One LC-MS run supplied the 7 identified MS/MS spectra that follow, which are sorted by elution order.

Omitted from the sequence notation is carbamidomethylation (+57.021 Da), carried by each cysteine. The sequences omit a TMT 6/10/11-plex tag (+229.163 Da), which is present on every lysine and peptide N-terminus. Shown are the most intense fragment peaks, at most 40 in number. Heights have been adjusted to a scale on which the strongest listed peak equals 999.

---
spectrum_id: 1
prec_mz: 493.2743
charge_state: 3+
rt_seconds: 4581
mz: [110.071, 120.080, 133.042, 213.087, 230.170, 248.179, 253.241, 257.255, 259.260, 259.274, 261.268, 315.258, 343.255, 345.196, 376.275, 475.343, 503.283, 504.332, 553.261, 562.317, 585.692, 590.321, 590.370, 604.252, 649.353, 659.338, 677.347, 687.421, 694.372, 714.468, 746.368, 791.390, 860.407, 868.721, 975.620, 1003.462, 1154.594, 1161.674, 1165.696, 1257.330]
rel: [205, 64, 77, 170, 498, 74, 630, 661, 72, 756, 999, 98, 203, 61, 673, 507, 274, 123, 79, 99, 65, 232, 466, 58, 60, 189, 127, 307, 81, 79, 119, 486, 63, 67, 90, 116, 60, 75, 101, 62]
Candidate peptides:
1. ICSSNPDVK (0.99)
Assignments: immonium C(cam) at 133.042 | internal PD at 213.087 | intact tag at 230.170 | a1 at 315.258 | b1 at 343.255 | y1 at 376.275 | y2 at 475.343 | b2 at 503.283 | a3 at 562.317 | b3 at 590.321 | y3 at 590.370 | a4 at 649.353 | b4-H2O at 659.338 | b4 at 677.347 | y4 at 687.421 | b5 at 791.390 | b7 at 1003.462

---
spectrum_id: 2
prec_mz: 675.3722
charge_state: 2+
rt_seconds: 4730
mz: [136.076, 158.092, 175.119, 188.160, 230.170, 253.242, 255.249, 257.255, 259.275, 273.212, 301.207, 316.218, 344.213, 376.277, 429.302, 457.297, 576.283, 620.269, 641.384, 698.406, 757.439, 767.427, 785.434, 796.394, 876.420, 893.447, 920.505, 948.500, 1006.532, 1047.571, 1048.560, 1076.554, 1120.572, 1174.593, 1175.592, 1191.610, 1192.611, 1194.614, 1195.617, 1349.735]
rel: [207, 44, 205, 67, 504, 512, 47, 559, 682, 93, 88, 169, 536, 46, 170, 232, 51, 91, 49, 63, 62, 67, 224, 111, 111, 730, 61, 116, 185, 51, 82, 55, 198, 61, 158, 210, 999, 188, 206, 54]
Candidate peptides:
1. NLPSGSYQVR (0.99)
Assignments: immonium Y at 136.076 | y1-NH3 at 158.092 | y1 at 175.119 | intact tag at 230.170 | a1 at 316.218 | b1 at 344.213 | a2 at 429.302 | b2 at 457.297 | internal PSGSYQ at 620.269 | b4 at 641.384 | b5 at 698.406 | a6 at 757.439 | b6-H2O at 767.427 | b6 at 785.434 | y7 at 796.394 | y8-NH3 at 876.420 | y8 at 893.447 | a7 at 920.505 | b7 at 948.500 | y9 at 1006.532 | a8 at 1048.560 | b8 at 1076.554 | parent at 1349.735

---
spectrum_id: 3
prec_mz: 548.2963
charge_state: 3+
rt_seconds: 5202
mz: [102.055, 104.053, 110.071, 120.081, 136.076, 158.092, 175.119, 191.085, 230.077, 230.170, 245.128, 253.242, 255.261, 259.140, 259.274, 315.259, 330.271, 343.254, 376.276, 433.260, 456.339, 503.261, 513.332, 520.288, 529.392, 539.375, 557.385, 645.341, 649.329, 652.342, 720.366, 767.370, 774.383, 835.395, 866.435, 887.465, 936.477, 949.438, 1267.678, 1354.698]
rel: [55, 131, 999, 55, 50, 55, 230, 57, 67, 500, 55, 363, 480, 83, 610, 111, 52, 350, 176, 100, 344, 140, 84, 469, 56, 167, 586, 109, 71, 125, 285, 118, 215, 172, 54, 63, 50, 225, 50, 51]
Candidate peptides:
1. IITHNDAEPFTR (0.99)
Assignments: immonium E at 102.055 | immonium H at 110.071 | immonium F at 120.081 | y1-NH3 at 158.092 | y1 at 175.119 | internal ND at 230.077 | intact tag at 230.170 | internal PF at 245.128 | y2-NH3 at 259.140 | a1 at 315.259 | b1 at 343.254 | b2 at 456.339 | y4-NH3 at 503.261 | y4 at 520.288 | a3 at 529.392 | b3-H2O at 539.375 | b3 at 557.385 | y5 at 649.329 | y6 at 720.366 | y7 at 835.395 | y8 at 949.438

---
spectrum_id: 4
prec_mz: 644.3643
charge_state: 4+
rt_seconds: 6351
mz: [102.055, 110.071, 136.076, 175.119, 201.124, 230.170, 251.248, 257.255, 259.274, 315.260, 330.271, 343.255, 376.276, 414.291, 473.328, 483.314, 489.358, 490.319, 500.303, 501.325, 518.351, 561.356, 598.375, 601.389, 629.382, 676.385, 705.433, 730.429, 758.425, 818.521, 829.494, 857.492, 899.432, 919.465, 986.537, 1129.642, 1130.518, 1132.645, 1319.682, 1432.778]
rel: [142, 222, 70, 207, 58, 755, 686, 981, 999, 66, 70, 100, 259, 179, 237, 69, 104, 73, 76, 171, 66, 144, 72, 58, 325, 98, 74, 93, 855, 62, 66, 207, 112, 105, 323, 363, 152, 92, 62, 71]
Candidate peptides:
1. LASQEVELAQKNEDANK (0.99)
Assignments: immonium E at 102.055 | intact tag at 230.170 | a1 at 315.260 | b1 at 343.255 | y1 at 376.276 | b2 at 414.291 | a3 at 473.328 | b3-H2O at 483.314 | y2 at 490.319 | b3 at 501.325 | y3 at 561.356 | a4 at 601.389 | b4 at 629.382 | y4 at 676.385 | a5 at 730.429 | b5 at 758.425 | a6 at 829.494 | b6 at 857.492 | y6 at 919.465 | b7 at 986.537

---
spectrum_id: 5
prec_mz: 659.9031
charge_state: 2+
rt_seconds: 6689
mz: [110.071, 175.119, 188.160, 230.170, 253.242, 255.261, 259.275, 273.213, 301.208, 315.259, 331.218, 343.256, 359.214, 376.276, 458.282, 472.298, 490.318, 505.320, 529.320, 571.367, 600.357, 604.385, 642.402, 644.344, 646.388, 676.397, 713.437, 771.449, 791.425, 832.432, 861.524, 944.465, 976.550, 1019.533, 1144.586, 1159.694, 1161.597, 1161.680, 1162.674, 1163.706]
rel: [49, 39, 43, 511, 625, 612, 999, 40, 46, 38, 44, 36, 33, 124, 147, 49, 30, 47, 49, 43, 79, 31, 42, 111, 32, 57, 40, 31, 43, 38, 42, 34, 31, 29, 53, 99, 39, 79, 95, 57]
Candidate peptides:
1. LDIAETAK (0.85)
2. none of these (0.15)
Assignments: intact tag at 230.170 | a1 at 315.259 | b1 at 343.256 | y1 at 376.276 | b2 at 458.282 | b3 at 571.367 | b4 at 642.402 | b5 at 771.449 | y6 at 861.524 | y7 at 976.550

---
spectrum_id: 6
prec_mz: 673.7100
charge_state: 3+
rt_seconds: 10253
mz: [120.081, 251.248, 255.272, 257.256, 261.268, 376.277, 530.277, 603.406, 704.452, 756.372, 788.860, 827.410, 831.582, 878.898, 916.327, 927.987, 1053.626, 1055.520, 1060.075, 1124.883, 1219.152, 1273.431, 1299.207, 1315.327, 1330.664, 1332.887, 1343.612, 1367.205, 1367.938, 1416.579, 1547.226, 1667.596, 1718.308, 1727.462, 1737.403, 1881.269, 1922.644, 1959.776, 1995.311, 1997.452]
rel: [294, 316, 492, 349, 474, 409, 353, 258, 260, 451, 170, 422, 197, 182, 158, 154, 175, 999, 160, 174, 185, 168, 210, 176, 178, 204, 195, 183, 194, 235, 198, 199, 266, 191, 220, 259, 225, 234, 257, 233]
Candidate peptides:
1. ENGPEALDLFTQVK (0.99)
Assignments: immonium F at 120.081 | y1 at 376.277 | b3 at 530.277 | y3 at 603.406 | y4 at 704.452 | b5 at 756.372 | b6 at 827.410 | b8 at 1055.520

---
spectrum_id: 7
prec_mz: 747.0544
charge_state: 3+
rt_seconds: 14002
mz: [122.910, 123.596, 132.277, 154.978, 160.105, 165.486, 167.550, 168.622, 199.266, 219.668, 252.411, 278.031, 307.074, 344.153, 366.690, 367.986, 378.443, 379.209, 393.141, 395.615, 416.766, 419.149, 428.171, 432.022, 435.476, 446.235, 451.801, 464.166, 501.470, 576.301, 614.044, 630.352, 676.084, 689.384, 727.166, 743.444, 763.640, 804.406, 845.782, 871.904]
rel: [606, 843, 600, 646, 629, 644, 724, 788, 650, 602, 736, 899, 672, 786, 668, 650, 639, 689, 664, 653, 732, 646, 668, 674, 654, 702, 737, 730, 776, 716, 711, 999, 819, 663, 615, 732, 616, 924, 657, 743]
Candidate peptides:
1. MNTLDTAYDELIALAAER (0.90)
Assignments: y4 at 446.235 | b3 at 576.301 | y6 at 630.352 | b4 at 689.384 | y7 at 743.444 | b5 at 804.406

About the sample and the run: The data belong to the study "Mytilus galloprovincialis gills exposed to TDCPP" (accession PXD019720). The sample was prepared from Mytilus galloprovincialis. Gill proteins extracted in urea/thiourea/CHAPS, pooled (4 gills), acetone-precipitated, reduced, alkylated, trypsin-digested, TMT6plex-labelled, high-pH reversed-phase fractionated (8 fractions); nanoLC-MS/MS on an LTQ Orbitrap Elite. Experimental condition: run type: fraction series; material: gills; mixed conditions: control, solvent control (acetone) and TDCPP 10 µg/L at 7 and 28 days; extract: high pH reversed-phase peptide fraction; fraction: fraction 4. Enzyme: trypsin. Analysis was carried out on LTQ Orbitrap Elite.